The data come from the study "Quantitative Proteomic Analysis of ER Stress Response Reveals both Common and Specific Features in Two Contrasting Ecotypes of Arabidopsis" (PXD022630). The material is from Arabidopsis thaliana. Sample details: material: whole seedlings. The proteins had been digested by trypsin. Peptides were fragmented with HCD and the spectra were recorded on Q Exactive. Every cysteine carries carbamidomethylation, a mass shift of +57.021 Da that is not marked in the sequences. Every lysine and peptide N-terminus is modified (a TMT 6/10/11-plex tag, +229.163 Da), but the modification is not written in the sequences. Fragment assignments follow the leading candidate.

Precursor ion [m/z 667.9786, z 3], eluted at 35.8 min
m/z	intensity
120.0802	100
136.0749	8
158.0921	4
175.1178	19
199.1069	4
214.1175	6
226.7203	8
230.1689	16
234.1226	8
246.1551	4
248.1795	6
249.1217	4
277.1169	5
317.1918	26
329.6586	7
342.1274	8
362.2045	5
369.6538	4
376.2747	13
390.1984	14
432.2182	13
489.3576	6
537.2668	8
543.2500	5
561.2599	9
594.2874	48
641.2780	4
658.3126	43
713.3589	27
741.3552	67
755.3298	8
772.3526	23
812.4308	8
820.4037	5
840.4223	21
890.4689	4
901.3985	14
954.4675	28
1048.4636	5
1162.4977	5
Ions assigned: 175.1178 [y1], 246.1551 [y2], 317.1918 [y3], 432.2182 [y4], 561.2599 [y5], 658.3126 [y6], 329.6586 [y6^2], 772.3526 [y7], 901.3985 [y8], 1048.4636 [y9], 1162.4977 [y10], 390.1984 [b1], 537.2668 [b2], 594.2874 [b3], 741.3552 [b4], 840.4223 [b5], 954.4675 [b6], 158.0921 [y1-NH3], 543.2500 [y5-H2O], 755.3298 [y7-NH3], 362.2045 [a1], 713.3589 [a4], 812.4308 [a5], 214.1175 [internal-VN], 249.1217 [internal-FE-CO], 277.1169 [internal-FE], 342.1274 [internal-PED], 120.0802 [immonium F], 230.1689 [whole tag]
Top hit: CFGFVNFENPEDAAR
Est. probability: 0.99
Mods: only the fixed ones | Molecular formula: C86[13C]4H129N22[15N]O27S | Calculated mass: 2000.9254 Da | Bonds covered: 14 of 14 | Observed mass: 2000.914 Da | Residues the ladder does not order: none